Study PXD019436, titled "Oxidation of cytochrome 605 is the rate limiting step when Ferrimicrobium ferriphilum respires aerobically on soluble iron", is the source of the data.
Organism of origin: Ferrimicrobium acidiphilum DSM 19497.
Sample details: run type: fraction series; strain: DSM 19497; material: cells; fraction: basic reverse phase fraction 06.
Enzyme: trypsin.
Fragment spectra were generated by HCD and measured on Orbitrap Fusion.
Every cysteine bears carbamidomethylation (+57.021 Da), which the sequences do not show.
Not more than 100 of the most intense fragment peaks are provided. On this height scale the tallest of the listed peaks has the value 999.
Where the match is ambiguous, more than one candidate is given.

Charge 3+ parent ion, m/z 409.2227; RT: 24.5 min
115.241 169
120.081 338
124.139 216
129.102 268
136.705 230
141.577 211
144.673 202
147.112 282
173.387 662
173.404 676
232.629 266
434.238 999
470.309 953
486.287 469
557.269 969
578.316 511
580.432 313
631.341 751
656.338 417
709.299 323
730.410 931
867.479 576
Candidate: ASSLHVDEVIR (prob. 90%)
Modified residues: none; Elemental formula: C52H88N16O18; Precursor error: +0.0 ppm; Neutral mass: 1224.646 Da; Order not fixed by the main ion series: A1-L4, D7-R11
Peak labels: y5 (631.341), y6 (730.410), y7 (867.479), y7^2 (434.238)